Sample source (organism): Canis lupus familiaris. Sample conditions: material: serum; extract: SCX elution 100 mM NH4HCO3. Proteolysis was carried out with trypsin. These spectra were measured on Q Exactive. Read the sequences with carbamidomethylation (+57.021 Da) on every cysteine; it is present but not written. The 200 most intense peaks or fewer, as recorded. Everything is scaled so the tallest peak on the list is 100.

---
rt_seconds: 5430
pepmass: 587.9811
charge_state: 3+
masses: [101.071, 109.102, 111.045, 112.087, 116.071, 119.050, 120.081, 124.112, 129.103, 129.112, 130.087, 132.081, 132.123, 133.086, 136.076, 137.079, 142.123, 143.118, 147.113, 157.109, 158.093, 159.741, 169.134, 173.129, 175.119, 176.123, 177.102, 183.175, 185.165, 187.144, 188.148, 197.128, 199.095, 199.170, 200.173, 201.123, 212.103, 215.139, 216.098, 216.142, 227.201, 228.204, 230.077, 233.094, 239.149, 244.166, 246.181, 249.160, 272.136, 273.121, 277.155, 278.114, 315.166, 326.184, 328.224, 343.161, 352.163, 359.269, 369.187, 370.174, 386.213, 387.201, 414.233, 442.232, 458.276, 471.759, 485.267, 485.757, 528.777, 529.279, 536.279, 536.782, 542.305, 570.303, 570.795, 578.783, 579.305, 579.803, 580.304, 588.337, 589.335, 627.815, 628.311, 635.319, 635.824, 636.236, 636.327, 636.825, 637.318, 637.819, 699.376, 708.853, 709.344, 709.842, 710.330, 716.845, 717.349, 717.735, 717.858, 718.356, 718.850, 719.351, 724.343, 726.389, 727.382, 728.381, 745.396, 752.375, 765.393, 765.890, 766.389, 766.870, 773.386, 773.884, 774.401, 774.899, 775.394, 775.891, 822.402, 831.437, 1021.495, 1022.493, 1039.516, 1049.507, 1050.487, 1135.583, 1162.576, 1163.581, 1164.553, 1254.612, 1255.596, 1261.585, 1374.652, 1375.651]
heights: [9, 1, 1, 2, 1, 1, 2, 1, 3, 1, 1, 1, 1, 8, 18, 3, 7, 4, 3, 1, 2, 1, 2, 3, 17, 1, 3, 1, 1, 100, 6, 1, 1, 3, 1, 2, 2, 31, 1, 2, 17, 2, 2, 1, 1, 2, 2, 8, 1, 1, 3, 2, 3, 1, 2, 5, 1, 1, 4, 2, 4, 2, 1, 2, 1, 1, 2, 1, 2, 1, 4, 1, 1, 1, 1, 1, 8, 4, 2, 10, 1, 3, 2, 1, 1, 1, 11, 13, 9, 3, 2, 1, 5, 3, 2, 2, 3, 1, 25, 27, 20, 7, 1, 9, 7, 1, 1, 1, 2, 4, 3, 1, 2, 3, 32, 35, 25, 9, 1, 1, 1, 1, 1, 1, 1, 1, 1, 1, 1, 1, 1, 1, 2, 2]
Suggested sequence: TIIYNTSSRPSGVPNR
ID confidence: 0.99
Molecular formula: C75H124N24O25
Precursor mass error: +2.6 ppm
Measured neutral mass: 1760.921 Da
Ions assigned: imm. R-NH3 at 112.09, imm. Y at 136.08, imm. Y iso1 at 137.08, y1-H2O+ at 157.11, y1-NH3+ at 158.09, y1+ at 175.12, y1+ iso1 at 176.12, a2+ at 187.14, a2+ iso1 at 188.15, b2-H2O+ at 197.13, internal-PN at 212.10, b2+ at 215.14, internal-NT at 216.10, b2+ iso1 at 216.14, internal-IY-CO at 249.16, y2-NH3+ at 272.14, internal-IY at 277.16, internal-YN at 278.11, b3+ at 328.22, y3-NH3+ at 369.19, y3+ at 386.21, y9++ at 485.27, y10++ at 528.78, y10++ iso1 at 529.28, y5+ at 542.31, y11-H2O++ at 570.30, y11-NH3++ at 570.80, y11++ at 579.31, y11++ iso1 at 579.80, y11++ iso2 at 580.30, y12-NH3++ at 627.82, y12-NH3++ iso1 at 628.31, y12++ at 636.33, y12++ iso1 at 636.83, y13-H2O++ at 708.85, y13-NH3++ at 709.34, y13-NH3++ iso1 at 709.84, y13++ at 717.86, y13++ iso1 at 718.36, y7+ at 726.39, y14-H2O++ at 765.39, y14-NH3++ at 765.89, y14-NH3++ iso1 at 766.39, y14++ at 774.40, y14++ iso1 at 774.90, y12-NH3+ at 1254.61